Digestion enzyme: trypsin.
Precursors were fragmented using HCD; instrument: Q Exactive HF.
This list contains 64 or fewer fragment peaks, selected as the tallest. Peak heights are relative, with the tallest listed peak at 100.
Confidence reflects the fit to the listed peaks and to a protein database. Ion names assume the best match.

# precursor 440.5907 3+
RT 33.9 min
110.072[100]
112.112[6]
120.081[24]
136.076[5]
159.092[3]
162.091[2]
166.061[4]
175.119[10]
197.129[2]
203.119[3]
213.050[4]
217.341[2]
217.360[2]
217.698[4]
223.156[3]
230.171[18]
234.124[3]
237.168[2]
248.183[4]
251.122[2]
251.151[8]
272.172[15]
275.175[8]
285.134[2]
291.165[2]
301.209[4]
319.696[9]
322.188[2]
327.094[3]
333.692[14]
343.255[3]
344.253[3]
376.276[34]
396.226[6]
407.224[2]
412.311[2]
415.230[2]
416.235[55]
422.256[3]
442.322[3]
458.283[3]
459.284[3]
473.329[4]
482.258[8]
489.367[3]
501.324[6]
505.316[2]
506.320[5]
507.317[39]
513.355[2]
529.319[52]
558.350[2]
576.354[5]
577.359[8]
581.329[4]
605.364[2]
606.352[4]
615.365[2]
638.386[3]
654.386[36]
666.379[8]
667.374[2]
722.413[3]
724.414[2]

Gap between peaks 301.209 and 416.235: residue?
Between the peaks lies a gap of 115.026, matching aspartate (D), for which the residue mass is 115.027.

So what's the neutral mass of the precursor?
A neutral mass of 1318.750 Da follows from (m/z − 1.00728) × 3.

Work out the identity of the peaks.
{"376.276": "y1", "507.317": "y2", "654.386": "y3", "396.226": "y4++", "301.209": "b1", "416.235": "b2", "529.319": "b3", "666.379": "b4", "333.692": "b4++", "407.224": "b5++", "501.324": "a3", "638.386": "a4", "223.156": "int(LH-CO)", "251.151": "int(LH)", "285.134": "int(HF)", "110.072": "H immonium", "120.081": "F immonium", "230.171": "cleaved tag"}

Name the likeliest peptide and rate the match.
[+229.1629]-ADLHFMK[+229.1629] (confidence 99%)

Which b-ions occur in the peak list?
b1, b2, b3, b4 and b5.

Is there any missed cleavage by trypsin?
No site was missed.

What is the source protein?
Electroneutral sodium bicarbonate exchanger 1 (Slc4a8, Q6RVG2), residues 286 to 292.